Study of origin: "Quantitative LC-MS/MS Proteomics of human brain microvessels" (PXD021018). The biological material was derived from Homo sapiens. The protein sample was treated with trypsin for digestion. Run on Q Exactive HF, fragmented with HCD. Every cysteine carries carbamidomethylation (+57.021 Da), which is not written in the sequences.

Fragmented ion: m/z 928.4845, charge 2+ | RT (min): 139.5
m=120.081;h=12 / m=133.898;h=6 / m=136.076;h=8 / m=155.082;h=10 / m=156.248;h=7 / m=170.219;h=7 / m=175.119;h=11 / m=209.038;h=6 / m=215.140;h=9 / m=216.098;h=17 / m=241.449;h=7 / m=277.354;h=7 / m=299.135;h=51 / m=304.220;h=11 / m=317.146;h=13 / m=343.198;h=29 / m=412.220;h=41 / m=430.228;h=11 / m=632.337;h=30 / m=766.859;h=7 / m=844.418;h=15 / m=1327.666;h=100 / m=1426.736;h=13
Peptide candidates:
  SQTIVPICLPDSGLAER (0.90)
Modified residues: only the fixed ones | Mass error: +1.9 ppm | Explained intensity: 80% | Backbone bonds with an ion: 7 of 16 | Taxon: Homo sapiens | Termini: one end was not made by the enzyme | Residues the ladder does not order: S1-Q2, P6-L9, P10-D11, S12-E16
Peak annotations: y1 (175.119); internal TI (215.140); b2 (216.098); b3-H2O (299.135); b3 (317.146); internal QTI (343.198); b4-H2O (412.220); b4 (430.228); y6 (632.337); y8 (844.418); y12 (1327.666); y13 (1426.736)